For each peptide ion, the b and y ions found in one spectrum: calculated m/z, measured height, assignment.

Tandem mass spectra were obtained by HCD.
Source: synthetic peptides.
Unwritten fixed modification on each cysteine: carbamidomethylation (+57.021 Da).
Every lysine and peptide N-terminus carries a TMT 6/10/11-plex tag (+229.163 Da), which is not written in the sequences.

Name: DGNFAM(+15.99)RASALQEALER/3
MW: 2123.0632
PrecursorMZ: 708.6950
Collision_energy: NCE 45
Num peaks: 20
175.119 100 y1
304.162 10 y2
345.197 34 b1
402.219 12 b2
417.246 7 y3
488.283 49 y4
508.772 2 y9^2
516.262 64 b3
598.290 2 b9^2
617.325 11 y5
622.341 4 y11^2
633.809 3 b10^2
663.330 35 b4
690.351 4 b11^2
734.367 23 b5
745.384 11 y6
858.468 19 y7
929.505 12 y8
1016.537 13 y9
1087.574 12 y10

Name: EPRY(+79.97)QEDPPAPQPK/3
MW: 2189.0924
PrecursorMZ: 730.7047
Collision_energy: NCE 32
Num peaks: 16
349.724 4 y4^2
359.213 3 b1
473.328 12 y2
482.295 16 y7^2
556.752 2 b6^2
614.266 100 b7^2
662.792 5 b8^2
698.440 11 y4
711.319 2 b9^2
746.837 8 b10^2
769.477 3 y5
859.393 2 b12^2
866.530 2 y6
916.451 2 y13^2
963.582 27 y7
1227.524 7 b7

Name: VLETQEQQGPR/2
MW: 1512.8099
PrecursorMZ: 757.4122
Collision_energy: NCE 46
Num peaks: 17
175.119 36 y1
272.172 21 y2
329.193 30 y3
329.239 100 b1
442.323 62 b2
457.252 12 y4
472.233 4 y8^2
571.365 69 b3
585.310 29 y5
672.413 32 b4
714.353 8 y6
800.472 23 b5
842.411 10 y7
929.514 16 b6
943.459 21 y8
1072.502 10 y9
1185.586 19 y10

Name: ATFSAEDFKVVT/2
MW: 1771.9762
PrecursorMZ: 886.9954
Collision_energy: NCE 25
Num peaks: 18
301.207 10 b1
402.255 7 b2
549.323 7 b3
636.355 3 b4
675.460 2 y4
707.393 3 b5
728.398 24 b9^2
777.932 47 b10^2
822.529 21 y5
827.466 100 b11^2
937.556 4 y6
951.462 17 b7
1066.598 2 y7
1098.531 1 b8
1137.635 2 y8
1224.667 3 y9
1371.736 3 y10
1472.783 4 y11

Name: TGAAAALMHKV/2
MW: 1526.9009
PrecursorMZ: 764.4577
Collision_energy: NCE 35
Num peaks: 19
331.218 38 b1
388.239 23 b2
459.276 38 b3
475.344 65 y2
530.314 41 b4
601.351 53 b5
612.403 71 y3
672.388 78 b6
705.918 100 b10^2
743.444 45 y4
785.472 74 b7
856.528 26 y5
916.512 57 b8
927.565 22 y6
998.602 25 y7
1053.571 28 b9
1069.639 18 y8
1140.676 9 y9
1197.698 19 y10

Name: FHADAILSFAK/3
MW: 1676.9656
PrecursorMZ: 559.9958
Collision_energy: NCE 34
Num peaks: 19
257.652 3 b2^2
293.171 2 b3^2
297.694 2 y3^2
350.684 50 b4^2
376.276 17 y1
386.203 100 b5^2
442.745 21 b6^2
447.313 34 y2
499.287 3 b7^2
514.298 4 b2
542.803 3 b8^2
585.335 2 b3
594.381 21 y3
681.413 41 y4
700.362 8 b4
771.399 20 b5
794.497 16 y5
884.483 13 b6
997.567 2 b7

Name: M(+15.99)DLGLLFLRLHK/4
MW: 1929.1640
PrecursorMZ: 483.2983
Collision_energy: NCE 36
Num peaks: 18
257.171 4 y2^2
313.713 1 y3^2
348.229 3 y6^3
376.276 16 y1
377.206 5 b1
385.924 3 y7^3
391.764 5 y4^2
448.306 27 y5^2
492.233 38 b2
513.335 17 y2
521.840 100 y6^2
578.382 82 y7^2
605.317 6 b3
626.419 8 y3
634.924 15 y8^2
662.338 51 b4
663.435 34 y9^2
775.422 20 b5

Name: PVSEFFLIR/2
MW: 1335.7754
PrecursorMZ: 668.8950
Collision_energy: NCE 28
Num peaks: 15
175.119 100 y1
288.203 5 y2
401.287 4 y3
426.291 30 b2
513.323 6 b3
548.355 4 y4
642.366 38 b4
695.424 30 y5
789.434 19 b5
824.466 4 y6
911.499 13 y7
936.503 24 b6
1010.567 4 y8
1049.587 35 b7
1162.671 18 b8

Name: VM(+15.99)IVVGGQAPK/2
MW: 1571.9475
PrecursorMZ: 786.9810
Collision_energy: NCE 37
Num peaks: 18
329.239 32 b1
376.276 15 y1
473.328 100 y2
476.274 16 b2
544.366 20 y3
589.358 12 b3
672.424 5 y4
688.427 14 b4
729.446 10 y5
786.467 37 y6
787.495 28 b5
844.516 2 b6
885.536 22 y7
901.538 2 b7
984.604 13 y8
1029.596 5 b8
1097.688 5 y9
1100.634 4 b9

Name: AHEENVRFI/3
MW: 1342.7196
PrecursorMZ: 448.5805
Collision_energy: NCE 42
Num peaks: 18
132.102 3 y1
219.637 36 b2^2
279.170 6 y2
284.158 16 b3^2
301.207 100 b1
348.679 10 b4^2
405.701 9 b5^2
435.271 11 y3
438.266 73 b2
455.235 2 b6^2
533.286 1 b7^2
534.340 11 y4
567.309 8 b3
648.383 16 y5
696.351 3 b4
777.425 10 y6
810.394 2 b5
906.468 5 y7

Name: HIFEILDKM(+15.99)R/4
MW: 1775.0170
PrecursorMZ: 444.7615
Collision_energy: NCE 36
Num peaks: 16
175.119 8 y1
184.118 9 b1^2
240.660 3 b2^2
314.194 4 b3^2
340.210 6 y3^2
367.229 100 b1
378.716 8 b4^2
397.723 4 y4^2
454.265 8 y5^2
480.313 41 b2
510.807 8 y6^2
575.329 10 y7^2
627.382 7 b3
648.863 6 y8^2
756.424 11 b4
869.508 1 b5